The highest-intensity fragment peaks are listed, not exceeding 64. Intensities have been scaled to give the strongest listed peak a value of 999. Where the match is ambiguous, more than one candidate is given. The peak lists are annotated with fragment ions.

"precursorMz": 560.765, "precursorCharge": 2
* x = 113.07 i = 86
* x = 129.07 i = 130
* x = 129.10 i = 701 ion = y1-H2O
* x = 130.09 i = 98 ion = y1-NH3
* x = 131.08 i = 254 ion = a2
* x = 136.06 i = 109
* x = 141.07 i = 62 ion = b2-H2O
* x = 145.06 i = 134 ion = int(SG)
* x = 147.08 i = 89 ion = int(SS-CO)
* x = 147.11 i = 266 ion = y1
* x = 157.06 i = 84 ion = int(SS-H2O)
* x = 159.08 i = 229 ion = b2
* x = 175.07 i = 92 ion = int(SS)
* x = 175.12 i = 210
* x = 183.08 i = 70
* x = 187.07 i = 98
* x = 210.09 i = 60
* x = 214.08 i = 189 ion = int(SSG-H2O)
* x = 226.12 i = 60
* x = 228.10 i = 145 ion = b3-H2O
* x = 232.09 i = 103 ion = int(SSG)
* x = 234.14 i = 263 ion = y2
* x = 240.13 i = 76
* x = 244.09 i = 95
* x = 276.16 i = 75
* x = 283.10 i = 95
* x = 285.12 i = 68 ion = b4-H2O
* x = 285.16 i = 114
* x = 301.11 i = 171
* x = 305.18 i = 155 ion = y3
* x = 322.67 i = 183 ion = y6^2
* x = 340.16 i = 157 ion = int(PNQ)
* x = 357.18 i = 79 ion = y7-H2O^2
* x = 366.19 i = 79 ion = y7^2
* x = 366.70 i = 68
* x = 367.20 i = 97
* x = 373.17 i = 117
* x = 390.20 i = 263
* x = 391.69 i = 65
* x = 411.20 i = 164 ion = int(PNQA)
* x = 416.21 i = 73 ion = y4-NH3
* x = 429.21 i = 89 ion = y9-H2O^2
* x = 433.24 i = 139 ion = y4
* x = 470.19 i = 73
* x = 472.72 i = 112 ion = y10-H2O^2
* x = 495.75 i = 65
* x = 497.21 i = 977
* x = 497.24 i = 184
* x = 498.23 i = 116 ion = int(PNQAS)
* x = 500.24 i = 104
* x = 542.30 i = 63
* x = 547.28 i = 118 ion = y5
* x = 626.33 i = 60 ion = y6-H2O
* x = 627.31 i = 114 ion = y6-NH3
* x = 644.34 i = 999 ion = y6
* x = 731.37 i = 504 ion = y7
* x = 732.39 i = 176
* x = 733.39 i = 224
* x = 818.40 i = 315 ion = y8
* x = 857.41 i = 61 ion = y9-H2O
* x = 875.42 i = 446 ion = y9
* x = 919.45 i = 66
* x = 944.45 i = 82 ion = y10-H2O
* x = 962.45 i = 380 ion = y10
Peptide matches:
* ASSGSSPNQASK, probability 99%
Modifications: none
Explained intensity: 64%
Backbone bonds with an ion: 10 of 11
Protein match: Synapsin-3 (SYN3, O14994)
Observed mass: 1119.515 Da
Residues whose order the peaks leave open: A1-S2

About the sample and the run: Sample from Homo sapiens. Recorded for this sample: clinical group: histologically normal; time: adult; material: frontal cortex; extract: basic reversed-phase peptide fractionation; method: basic reversed-phase fractionation, LTQ Orbitrap Elite; fraction: 01. The digestion used trypsin. Spectra were acquired by HCD fragmentation.